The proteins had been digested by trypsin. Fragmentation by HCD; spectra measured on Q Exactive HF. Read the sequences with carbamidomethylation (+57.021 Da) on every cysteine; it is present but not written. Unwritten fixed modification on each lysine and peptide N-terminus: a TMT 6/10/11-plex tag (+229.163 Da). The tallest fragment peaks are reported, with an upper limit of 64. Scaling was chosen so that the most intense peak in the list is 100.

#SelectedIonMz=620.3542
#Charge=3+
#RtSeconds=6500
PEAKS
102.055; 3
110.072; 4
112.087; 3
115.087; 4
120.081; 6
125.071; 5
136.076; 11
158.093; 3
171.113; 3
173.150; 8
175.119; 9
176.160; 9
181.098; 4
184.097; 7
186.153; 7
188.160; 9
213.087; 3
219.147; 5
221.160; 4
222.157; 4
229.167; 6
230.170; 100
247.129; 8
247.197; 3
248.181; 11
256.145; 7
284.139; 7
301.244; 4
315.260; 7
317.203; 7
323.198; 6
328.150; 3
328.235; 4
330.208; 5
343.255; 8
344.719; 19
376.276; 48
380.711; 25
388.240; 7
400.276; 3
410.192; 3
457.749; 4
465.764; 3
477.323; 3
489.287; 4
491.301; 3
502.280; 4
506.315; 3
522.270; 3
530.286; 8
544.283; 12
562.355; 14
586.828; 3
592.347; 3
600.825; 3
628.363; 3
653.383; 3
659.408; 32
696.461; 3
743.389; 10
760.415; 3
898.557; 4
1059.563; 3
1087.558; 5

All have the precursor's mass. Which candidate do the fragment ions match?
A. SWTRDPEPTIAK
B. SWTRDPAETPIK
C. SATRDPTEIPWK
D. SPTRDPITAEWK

Candidate C, SATRDPTEIPWK. Ion matches (b and y): 5 for A, 6 for B, 13 for C and 3 for D.

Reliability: almost certain, 99%
Annotated peaks:
102.055 → immonium E
112.087 → immonium R-NH3
230.170 → tag ion
317.203 → b1
323.198 → b4(2+)
328.150 → PTE internal
330.208 → y3(2+)
376.276 → y1
380.711 → b5(2+)
388.240 → b2
489.287 → b3
544.283 → b8(2+)
562.355 → y2
600.825 → b9(2+)
628.363 → b4-NH3
659.408 → y3
743.389 → b5-NH3
760.415 → b5
1059.563 → a8
1087.558 → b8